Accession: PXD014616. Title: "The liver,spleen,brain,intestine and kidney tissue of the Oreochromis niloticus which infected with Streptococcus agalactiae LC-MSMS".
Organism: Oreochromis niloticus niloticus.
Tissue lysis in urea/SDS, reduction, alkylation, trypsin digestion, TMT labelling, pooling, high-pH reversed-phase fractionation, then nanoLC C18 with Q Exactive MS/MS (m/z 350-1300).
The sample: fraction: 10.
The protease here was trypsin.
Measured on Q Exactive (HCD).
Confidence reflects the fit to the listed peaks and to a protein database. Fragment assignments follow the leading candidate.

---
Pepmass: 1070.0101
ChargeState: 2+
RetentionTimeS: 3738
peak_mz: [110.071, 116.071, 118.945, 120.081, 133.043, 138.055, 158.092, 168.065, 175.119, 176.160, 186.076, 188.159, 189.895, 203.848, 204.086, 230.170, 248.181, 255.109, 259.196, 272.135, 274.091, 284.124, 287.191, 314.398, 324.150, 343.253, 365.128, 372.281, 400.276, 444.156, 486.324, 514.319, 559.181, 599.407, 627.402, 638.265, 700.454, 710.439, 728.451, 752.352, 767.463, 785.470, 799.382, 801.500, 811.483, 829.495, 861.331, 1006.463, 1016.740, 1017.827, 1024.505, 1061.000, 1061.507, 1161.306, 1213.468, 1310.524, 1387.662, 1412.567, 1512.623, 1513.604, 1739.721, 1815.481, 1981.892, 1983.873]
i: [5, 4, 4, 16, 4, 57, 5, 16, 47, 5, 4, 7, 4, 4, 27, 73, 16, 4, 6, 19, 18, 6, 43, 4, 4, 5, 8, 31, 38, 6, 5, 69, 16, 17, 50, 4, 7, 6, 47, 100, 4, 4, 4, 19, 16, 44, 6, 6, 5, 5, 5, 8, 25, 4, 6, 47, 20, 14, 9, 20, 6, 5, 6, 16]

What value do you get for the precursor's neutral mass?
First m/z − 1.00728, then × 2: 2138.006 Da.

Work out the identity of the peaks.
| m/z | ion |
|---|---|
| 175.119 | y1 +R |
| 752.352 | y6 |
| 1213.468 | y10 |
| 1310.524 | y11 +P |
| 1512.623 | y13 +TT |
| 287.191 | b1 +[TMT6plex]-G |
| 400.276 | b2 +L |
| 514.319 | b3 +N |
| 627.402 | b4 +L |
| 728.451 | b5 +T |
| 829.495 | b6 +T |
| 1387.662 | b11 |
| 158.092 | y1-NH3 |
| 272.135 | y2-NH3 |
| 710.439 | b5-H2O |
| 811.483 | b6-H2O |
| 259.196 | a1 |
| 372.281 | a2 |
| 486.324 | a3 |
| 599.407 | a4 |
| 700.454 | a5 |
| 801.500 | a6 |
| 1061.000 | parent-H2O++ |
| 1061.507 | parent-NH3++ |
| 284.124 | int. PGE |
| 365.128 | int. GFC[Carbamidomethyl] |
| 444.156 | int. PGEC[Carbamidomethyl] |
| 559.181 | int. PGEC[Carbamidomethyl]D |
| 120.081 | immonium F |
| 133.043 | immonium C(cam) |
| 230.170 | tag ion |

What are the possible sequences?
[TMT6plex]-GLNLTTPGEC[Carbamidomethyl]DGFC[Carbamidomethyl]VNR - 99%